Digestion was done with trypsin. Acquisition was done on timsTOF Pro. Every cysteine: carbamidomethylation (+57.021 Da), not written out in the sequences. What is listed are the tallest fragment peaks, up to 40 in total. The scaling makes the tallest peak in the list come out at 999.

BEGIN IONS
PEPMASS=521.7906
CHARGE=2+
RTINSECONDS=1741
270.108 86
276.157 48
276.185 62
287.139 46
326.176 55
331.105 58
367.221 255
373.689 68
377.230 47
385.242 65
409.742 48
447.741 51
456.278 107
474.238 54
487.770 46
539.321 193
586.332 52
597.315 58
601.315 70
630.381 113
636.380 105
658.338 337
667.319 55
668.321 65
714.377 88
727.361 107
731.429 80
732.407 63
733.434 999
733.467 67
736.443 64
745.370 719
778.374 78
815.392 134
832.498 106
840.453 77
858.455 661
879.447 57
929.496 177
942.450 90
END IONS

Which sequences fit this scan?
LALSGPDLEK
Certainty: very strong, 99%

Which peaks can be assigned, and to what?
internal-GPD = 270.11, y2 = 276.16, b4 = 385.24, b6 = 539.32, y5 = 601.32, y6 = 658.34, y7-H2O = 727.36, y7 = 745.37, y8-H2O = 840.45, y8 = 858.46, y9 = 929.50

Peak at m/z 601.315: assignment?
The ion y5 accounts for m/z 601.315: the last 5 residues (PDLEK), charge 1+.